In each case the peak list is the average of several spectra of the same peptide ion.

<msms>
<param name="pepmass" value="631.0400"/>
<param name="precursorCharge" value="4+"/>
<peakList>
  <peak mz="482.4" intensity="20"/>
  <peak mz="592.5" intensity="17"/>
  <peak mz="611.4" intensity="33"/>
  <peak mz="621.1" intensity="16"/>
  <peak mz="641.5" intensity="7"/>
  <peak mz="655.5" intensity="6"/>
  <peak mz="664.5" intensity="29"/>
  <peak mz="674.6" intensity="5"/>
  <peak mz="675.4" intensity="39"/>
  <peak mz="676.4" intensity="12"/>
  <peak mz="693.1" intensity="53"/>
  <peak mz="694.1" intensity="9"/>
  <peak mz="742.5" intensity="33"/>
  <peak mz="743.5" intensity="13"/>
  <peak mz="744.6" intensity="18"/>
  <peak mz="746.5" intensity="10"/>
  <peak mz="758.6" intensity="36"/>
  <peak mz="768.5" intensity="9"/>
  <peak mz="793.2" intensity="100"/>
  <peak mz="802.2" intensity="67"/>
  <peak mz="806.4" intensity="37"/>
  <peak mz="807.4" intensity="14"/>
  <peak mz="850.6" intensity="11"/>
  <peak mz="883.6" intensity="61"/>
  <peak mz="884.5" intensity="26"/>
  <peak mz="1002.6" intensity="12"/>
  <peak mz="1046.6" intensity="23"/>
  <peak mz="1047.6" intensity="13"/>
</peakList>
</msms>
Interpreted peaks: y5 at 675.4 | y6 at 806.4 | b7 at 768.5 | b8 at 883.6 | b9 at 1046.6 | b10^2 at 592.5 | b11^2 at 621.1 | b12^2 at 664.5 | b13^2 at 693.1 | b14^2 at 758.6 | b15^2 at 802.2 | b12-18^2 at 655.5 | b15-18^2 at 793.2 | y5+i at 676.4 | y6+i at 807.4 | b8+i at 884.5 | b9+i at 1047.6
Interpretation: RAQAELVDYHGSGMSIMEM[+15.9949]SHR (0.80); alternatively RAQAELVDYHGSGMSIM[+15.9949]EMSHR (0.15)

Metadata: Sample source (organism): Zea mays. How were the ions fragmented? By HCD. Fragment m/z values are accurate only to about 0.5.